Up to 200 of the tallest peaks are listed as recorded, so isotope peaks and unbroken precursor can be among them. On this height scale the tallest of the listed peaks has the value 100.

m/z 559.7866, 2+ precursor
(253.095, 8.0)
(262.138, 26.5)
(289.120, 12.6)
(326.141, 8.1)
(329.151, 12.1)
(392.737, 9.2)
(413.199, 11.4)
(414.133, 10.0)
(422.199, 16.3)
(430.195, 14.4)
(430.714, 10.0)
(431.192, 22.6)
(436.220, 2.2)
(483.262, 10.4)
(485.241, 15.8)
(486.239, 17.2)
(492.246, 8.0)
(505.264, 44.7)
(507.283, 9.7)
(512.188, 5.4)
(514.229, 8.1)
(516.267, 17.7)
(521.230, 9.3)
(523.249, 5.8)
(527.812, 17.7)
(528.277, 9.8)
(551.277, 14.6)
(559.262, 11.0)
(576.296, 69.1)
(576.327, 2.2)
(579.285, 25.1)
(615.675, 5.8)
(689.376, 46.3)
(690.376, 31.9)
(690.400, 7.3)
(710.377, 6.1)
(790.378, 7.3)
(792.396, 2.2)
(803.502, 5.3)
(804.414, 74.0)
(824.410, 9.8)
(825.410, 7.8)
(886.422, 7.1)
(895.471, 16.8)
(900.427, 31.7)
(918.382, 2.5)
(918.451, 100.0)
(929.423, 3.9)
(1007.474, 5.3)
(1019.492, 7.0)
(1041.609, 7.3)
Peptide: SINDIAAATDK [99%]
PTMs: none
Monoisotopic mass: 1117.5615 Da
Mass error: -2.6 ppm
Matched intensity: 55%
Cleavages seen: 7 of 10
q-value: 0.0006
Protein: Chemoreceptor McpA (mcpA, Q00986)
Observed mass: 1117.559 Da
Residues whose order the peaks leave open: A7-T9, D10-K11
Peak identities:
| m/z | ion |
|---|---|
| 262.138 | y2 +DK |
| 505.264 | y5 +AAT |
| 576.296 | y6 +A |
| 689.376 | y7 +I |
| 804.414 | y8 +D |
| 918.451 | y9 +N |
| 516.267 | y10++ +I |
| 430.195 | b4 |
| 900.427 | y9-H2O |
| 551.277 | precursor-NH3++ |
| 690.376 | y7 13C |

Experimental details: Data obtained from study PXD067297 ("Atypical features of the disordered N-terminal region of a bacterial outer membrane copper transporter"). In terms of species, the sample is from Caulobacter vibrioides NA1000. Conditions of this sample: strain: NA1000; medium: PYE. The peptides come from proteins digested with trypsin. Measurements were performed with timsTOF Pro as the instrument.